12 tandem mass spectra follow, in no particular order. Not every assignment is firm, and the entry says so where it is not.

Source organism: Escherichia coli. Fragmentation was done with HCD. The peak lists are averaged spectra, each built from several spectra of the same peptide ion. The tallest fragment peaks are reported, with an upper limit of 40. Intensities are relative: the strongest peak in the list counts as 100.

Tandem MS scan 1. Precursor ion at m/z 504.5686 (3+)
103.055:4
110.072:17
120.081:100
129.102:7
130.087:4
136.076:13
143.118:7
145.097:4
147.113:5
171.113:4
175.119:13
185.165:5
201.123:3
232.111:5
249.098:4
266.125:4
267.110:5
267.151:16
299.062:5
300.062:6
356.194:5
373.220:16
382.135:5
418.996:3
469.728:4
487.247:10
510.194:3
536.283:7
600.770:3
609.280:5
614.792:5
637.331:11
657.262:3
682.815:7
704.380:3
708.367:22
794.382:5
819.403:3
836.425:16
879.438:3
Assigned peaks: 110.07 = imm. H; 120.08 = imm. F; 136.08 = imm. Y; 175.12 = y1; 249.10 = int(EH-H2O); 266.13 = int(HQ); 267.11 = int(EH); 267.15 = a2; 356.19 = y3-NH3; 373.22 = y3; 382.14 = int(DEH); 487.25 = y8²⁺; 510.19 = int(DEHQ); 536.28 = y4; 600.77 = y10-NH3²⁺; 609.28 = y10²⁺; 637.33 = y5; 682.82 = y11²⁺; 708.37 = y6; 819.40 = y7-NH3; 836.43 = y7
Leading candidate: FFDEHQATYPTR
Probability: 99%
Other contenders: n/a
Bonds covered: 9 of 11
From protein: Putative reactive intermediate deaminase TdcF (tdcF, P0AGL2)
Protein's organism: Escherichia coli

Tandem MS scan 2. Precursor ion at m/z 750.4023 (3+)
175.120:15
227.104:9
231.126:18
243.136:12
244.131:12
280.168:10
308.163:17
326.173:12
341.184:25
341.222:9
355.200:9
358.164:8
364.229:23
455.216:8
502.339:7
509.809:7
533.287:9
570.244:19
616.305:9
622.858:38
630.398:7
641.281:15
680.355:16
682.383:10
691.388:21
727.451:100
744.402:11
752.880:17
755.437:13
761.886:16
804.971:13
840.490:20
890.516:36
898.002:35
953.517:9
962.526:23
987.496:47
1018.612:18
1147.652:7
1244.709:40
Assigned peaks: 175.12 = y1; 227.10 = int(PE); 243.14 = int(LE); 308.16 = b3-H2O; 326.17 = b3; 355.20 = int(PEK); 358.16 = int(LED); 364.23 = y6²⁺; 455.22 = b4; 502.34 = y4; 509.81 = y8²⁺; 570.24 = b5; 616.31 = b11²⁺; 622.86 = y10²⁺; 630.40 = y5; 641.28 = b6; 680.36 = b12²⁺; 682.38 = y11-H2O²⁺; 691.39 = y11²⁺; 727.45 = y6; 744.40 = precursor-H2O³⁺; 752.88 = b13-H2O²⁺; 755.44 = y12²⁺; 761.89 = b13²⁺; 804.97 = y13²⁺; 840.49 = y14²⁺; 890.52 = y7; 898.00 = y15²⁺; 953.52 = y16-H2O²⁺; 962.53 = y16²⁺; 987.50 = b9-H2O; 1018.61 = y8; 1147.65 = y9; 1244.71 = y10
Leading candidate: E(-18.01)TLEDAVKHPEKYPQLTIR
Probability: 99%
Other contenders: n/a
Bonds covered: 14 of 18
From protein: Autonomous glycyl radical cofactor (grcA, P68066)
Protein's organism: Escherichia coli

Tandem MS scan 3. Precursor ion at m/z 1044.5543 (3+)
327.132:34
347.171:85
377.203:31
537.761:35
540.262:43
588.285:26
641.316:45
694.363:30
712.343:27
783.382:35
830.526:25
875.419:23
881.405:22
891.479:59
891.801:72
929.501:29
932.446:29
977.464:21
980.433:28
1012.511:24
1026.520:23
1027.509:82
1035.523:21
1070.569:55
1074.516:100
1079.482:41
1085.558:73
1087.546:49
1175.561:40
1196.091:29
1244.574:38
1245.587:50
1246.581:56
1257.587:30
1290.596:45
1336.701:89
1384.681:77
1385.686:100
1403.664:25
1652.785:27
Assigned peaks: 347.17 = b3; 694.36 = y14²⁺; 1070.57 = y21²⁺; 1336.70 = y26²⁺
Leading candidate: FAQLPLANHPQITVVDGGDERADSVLAGLK
Probability: 60%
Other contenders: n/a

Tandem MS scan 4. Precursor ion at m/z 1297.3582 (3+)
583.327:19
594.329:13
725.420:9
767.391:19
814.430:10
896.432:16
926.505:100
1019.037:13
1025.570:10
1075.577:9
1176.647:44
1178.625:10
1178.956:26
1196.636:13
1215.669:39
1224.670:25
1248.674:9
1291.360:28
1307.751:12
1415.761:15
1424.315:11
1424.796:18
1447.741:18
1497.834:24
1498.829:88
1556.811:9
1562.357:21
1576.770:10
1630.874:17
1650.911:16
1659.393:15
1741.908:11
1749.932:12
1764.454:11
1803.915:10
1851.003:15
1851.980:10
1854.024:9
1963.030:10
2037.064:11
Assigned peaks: 767.39 = b8; 814.43 = b16²⁺; 896.43 = b9; 1019.04 = y18²⁺; 1075.58 = y19²⁺; 1196.64 = b23²⁺; 1215.67 = y22-NH3²⁺; 1224.67 = y34³⁺; 1291.36 = precursor-H2O³⁺; 1424.32 = y26²⁺; 1424.80 = y26²⁺ iso1; 1497.83 = y27²⁺; 1498.83 = y13; 1556.81 = b15; 1562.36 = y28²⁺; 1630.87 = y29²⁺; 1659.39 = y30²⁺; 1749.93 = y16; 1764.45 = y32²⁺; 1851.00 = y17; 1851.98 = y17 iso1; 1854.02 = b18; 2037.06 = y18
Leading candidate: FAGSPLGHEFTSLVLALLWTGGHPSKEAQSLLEQIR
Probability: 90%
Other contenders: n/a
Bonds covered: 14 of 35
From protein: Alkyl hydroperoxide reductase subunit F (ahpF, P35340)
Protein's organism: Escherichia coli

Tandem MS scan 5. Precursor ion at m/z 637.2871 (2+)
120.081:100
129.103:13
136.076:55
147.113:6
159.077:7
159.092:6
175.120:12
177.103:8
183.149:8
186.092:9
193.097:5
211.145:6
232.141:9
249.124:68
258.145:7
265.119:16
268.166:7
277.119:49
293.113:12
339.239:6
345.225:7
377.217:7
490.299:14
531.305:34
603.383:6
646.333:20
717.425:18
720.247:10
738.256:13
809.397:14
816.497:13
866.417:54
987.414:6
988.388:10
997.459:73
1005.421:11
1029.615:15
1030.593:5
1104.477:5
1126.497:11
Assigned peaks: 120.08 = imm. F; 136.08 = imm. Y; 159.09 = imm. W; 175.12 = y1; 232.14 = y2; 249.12 = a2; 277.12 = b2; 345.23 = y3; 531.31 = y4; 646.33 = y5; 809.40 = y6; 866.42 = y7; 997.46 = y8; 1126.50 = y9
Leading candidate: FEMGYDWLGR
Probability: 99%
Other contenders: n/a
Bonds covered: 9 of 9
From protein: Outer membrane protein A (ompA, P0A910)
Protein's organism: Escherichia coli

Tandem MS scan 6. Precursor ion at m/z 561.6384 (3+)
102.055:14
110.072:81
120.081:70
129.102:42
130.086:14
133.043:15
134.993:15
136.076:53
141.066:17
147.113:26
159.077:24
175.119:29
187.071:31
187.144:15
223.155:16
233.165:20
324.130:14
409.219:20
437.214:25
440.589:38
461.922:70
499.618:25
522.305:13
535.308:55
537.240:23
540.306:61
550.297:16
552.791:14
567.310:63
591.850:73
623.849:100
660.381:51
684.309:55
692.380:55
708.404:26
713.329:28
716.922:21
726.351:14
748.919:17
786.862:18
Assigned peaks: 102.06 = imm. E; 110.07 = imm. H; 159.08 = a2; 175.12 = y1; 187.07 = b2; 409.22 = a4; 437.21 = b4; 461.92 = y11³⁺; 499.62 = y12³⁺; 522.31 = a5; 535.31 = y9-CH4SO²⁺; 540.31 = precursor-CH4SO³⁺; 550.30 = b5; 567.31 = y9²⁺; 591.85 = y10-CH4SO²⁺; 623.85 = y10²⁺; 660.38 = y11-CH4SO²⁺; 692.38 = y11²⁺; 716.92 = y12-CH4SO²⁺; 748.92 = y12²⁺
Leading candidate: GELHLSVLIENM(+15.99)RR
Probability: 90%
Other contenders: n/a
Bonds covered: 5 of 13
From protein: Large ribosomal subunit assembly factor BipA (bipA, P0DTT0)
Protein's organism: Escherichia coli

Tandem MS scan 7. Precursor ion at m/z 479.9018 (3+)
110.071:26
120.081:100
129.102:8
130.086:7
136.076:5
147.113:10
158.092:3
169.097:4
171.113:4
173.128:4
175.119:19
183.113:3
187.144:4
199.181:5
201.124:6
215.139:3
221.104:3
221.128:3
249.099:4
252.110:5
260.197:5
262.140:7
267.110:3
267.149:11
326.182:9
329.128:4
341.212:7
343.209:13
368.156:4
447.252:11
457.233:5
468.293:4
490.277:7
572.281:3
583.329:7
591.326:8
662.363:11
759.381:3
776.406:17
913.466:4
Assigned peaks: 110.07 = imm. H; 120.08 = imm. F; 158.09 = y1-NH3; 169.10 = int(PA); 175.12 = y1; 249.10 = int(EH-H2O); 252.11 = int(HN); 267.11 = int(EH); 267.15 = a2; 326.18 = y3-NH3; 343.21 = y3; 368.16 = int(TEH); 457.23 = y8²⁺; 490.28 = y4; 572.28 = y10²⁺; 591.33 = y5; 662.36 = y6; 759.38 = y7-NH3; 776.41 = y7; 913.47 = y8
Leading candidate: FFTEHNATFPAR
Probability: 99%
Other contenders: n/a
Bonds covered: 8 of 11
From protein: 2-iminobutanoate/2-iminopropanoate deaminase (ridA, P0AF93)
Protein's organism: Escherichia coli

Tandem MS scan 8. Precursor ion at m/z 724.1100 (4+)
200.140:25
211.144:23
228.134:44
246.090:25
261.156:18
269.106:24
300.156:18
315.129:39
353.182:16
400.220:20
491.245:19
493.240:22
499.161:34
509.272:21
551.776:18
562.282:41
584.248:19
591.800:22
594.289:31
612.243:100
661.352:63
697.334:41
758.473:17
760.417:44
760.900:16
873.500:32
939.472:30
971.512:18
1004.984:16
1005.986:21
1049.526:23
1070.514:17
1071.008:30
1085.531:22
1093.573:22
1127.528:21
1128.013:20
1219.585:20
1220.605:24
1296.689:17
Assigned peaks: 300.16 = int(GEI); 315.13 = b4; 509.27 = b6-H2O; 758.47 = y6; 760.90 = y13²⁺; 873.50 = y7; 939.47 = y16²⁺; 1004.98 = y17²⁺; 1070.51 = y18²⁺; 1071.01 = y18²⁺ iso1; 1093.57 = y9; 1127.53 = y19²⁺; 1128.01 = y19²⁺ iso1
Leading candidate: GAGEIVLNMMNQDGVRN(+0.98)GYDLEQLKK
Probability: 70%
Other contenders: GAGEIVLNMMN(+0.98)QDGVRNGYDLEQLKK 20%
The fragments leave the site open.
From protein: Imidazole glycerol phosphate synthase subunit HisF (hisF, P60664)
Protein's organism: Escherichia coli

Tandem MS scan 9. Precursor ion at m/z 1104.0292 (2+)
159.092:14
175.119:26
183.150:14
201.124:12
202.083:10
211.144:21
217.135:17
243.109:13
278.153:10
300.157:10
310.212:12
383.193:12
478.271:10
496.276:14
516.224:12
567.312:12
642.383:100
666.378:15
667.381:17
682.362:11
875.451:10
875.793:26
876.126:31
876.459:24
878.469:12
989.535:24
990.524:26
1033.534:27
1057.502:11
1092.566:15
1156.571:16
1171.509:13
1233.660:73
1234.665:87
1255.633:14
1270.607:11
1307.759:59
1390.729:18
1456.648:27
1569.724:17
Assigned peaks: 243.11 = b3; 278.15 = y2; 478.27 = y4; 682.36 = y6; 878.47 = y8-CH4SO; 1057.50 = y9; 1092.57 = y10-CH4SO; 1156.57 = y10; 1255.63 = y11
Leading candidate: GANFGYDNLVVDM(+15.99)LGFSIMK
Probability: 90%
Other contenders: n/a
Bonds covered: 7 of 19
From protein: 2-dehydro-3-deoxyphosphooctonate aldolase (kdsA, P0A715)
Protein's organism: Escherichia coli

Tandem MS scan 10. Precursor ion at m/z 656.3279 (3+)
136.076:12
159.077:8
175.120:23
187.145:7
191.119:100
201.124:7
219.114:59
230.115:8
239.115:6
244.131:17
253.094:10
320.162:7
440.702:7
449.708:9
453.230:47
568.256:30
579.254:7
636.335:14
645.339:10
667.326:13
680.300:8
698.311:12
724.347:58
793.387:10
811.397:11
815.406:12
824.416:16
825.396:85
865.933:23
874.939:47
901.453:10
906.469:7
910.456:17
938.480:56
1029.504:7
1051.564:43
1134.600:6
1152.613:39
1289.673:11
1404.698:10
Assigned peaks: 159.08 = int(TG); 175.12 = y1; 191.12 = a2; 219.11 = b2; 230.12 = int(ATG); 239.12 = int(HT); 244.13 = int(GSV); 253.09 = int(DH); 320.16 = b3; 449.71 = b9-H2O²⁺; 453.23 = y3; 568.26 = y4; 636.34 = y11-H2O²⁺; 645.34 = y11²⁺; 667.33 = y5; 724.35 = y6; 815.41 = y15-H2O²⁺; 824.42 = y15²⁺; 825.40 = y7; 865.93 = y16-H2O²⁺; 874.94 = y16²⁺; 901.45 = y17-H2O²⁺; 910.46 = y17²⁺; 938.48 = y8; 1029.50 = b10; 1051.56 = y9; 1134.60 = y10-H2O; 1152.61 = y10; 1289.67 = y11; 1404.70 = y12
Leading candidate: FATGSVDHTLLTGVDFMR
Probability: 99%
Other contenders: n/a
Bonds covered: 14 of 17

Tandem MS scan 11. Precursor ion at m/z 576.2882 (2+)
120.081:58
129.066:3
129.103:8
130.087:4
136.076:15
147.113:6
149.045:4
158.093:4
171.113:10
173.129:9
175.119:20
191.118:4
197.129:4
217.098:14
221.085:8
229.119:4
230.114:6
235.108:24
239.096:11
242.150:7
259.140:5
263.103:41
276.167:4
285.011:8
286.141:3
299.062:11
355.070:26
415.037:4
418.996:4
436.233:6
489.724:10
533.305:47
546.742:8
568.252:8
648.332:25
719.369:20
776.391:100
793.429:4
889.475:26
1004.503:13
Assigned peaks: 120.08 = imm. F; 129.07 = int(GA); 158.09 = y1-NH3; 171.11 = int(IG); 175.12 = y1; 229.12 = int(DI); 235.11 = a2; 242.15 = int(IGA); 259.14 = y2-NH3; 263.10 = b2; 276.17 = y2; 286.14 = int(DIG); 436.23 = y9-H2O²⁺; 533.31 = y5; 648.33 = y6; 719.37 = y7; 776.39 = y8; 889.48 = y9; 1004.50 = y10
Leading candidate: FDIGADGTVTR
Probability: 99%
Other contenders: n/a
Bonds covered: 8 of 10

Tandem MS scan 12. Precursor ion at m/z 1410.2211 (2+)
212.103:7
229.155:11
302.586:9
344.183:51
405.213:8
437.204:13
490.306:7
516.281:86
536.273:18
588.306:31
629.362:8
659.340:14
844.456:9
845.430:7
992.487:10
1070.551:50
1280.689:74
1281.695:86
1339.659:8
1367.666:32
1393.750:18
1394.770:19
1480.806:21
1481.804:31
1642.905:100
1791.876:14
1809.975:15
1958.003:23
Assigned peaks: 212.10 = int(PN); 405.21 = b4; 516.28 = y5; 629.36 = y6; 844.46 = y8; 992.49 = b9-H2O; 1070.55 = y10; 1280.69 = y12; 1281.70 = y12 iso1; 1339.66 = b12; 1393.75 = y13; 1394.77 = y13 iso1; 1480.81 = y14; 1481.80 = y14 iso1; 1809.98 = y17; 1958.00 = b18-H2O
Leading candidate: FTVGIYDDVTN(+0.98)LSLPLPENTLPNSAK
Probability: 90%
Other contenders: n/a
Bonds covered: 9 of 25
From protein: Probable pyruvate-flavodoxin oxidoreductase (ydbK, P52647)
Protein's organism: Escherichia coli